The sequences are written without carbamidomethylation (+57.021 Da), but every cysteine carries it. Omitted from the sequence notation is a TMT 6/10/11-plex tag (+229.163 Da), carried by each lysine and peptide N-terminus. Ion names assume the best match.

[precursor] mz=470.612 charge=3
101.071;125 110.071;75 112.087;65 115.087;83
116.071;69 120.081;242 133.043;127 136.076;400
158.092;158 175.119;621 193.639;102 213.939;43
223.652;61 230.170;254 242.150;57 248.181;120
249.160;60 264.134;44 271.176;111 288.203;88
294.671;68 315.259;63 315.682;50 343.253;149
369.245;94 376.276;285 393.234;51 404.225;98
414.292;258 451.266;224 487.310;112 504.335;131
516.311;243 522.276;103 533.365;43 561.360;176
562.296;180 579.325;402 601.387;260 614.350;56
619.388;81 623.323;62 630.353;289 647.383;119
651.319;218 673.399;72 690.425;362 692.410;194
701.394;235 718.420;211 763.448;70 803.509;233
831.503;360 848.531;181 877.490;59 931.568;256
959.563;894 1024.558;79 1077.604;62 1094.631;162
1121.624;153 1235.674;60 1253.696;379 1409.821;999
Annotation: 175.12 is y1+, 288.20 is y2+, 451.27 is y3+, 579.33 is y4+, 692.41 is y5+, 763.45 is y6+, 877.49 is y7+, 1024.56 is y8+, 193.64 is b1++, 647.38 is b3+, 718.42 is b4+, 831.50 is b5+, 959.56 is b6+, 158.09 is y1-NH3+, 271.18 is y2-NH3+, 562.30 is y4-NH3+, 516.31 is b2-NH3+, 630.35 is b3-NH3+, 315.68 is b3-NH3++, 701.39 is b4-NH3+, 619.39 is a3+, 690.43 is a4+, 803.51 is a5+, 931.57 is a6+, 1409.82 is precursor+, 242.15 is internal LQ, 101.07 is immonium Q, 112.09 is immonium R-NH3, 120.08 is immonium F, 136.08 is immonium Y, 230.17 is intact tag
Possible identities:
1. RFNALQYLR, 0.99
Molecular formula: C62[13C]4H105N18[15N]O15 | Calculated monoisotopic mass: 1408.8142 Da | Bonds covered: 8 of 8 | Source protein: Lumican (LUM, P51884) | Protein positions: 227-235 | Order not shown by the fragments: none

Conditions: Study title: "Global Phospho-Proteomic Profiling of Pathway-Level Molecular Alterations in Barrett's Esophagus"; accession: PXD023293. The sample was sourced from Homo sapiens. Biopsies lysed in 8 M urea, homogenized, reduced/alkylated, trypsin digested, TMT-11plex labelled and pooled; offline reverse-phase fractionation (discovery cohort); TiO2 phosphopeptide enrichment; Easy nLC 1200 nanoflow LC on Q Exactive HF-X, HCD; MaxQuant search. Conditions of this sample: material: esophageal biopsy; multiplexed: Barrett's esophagus, paired adjacent normal and non-Barrett's control biopsies. Proteins were proteolysed with trypsin. Acquisition was done on Q Exactive HF-X. Fragment m/z values are singly charged equivalents where a charge could be assigned, and as recorded otherwise.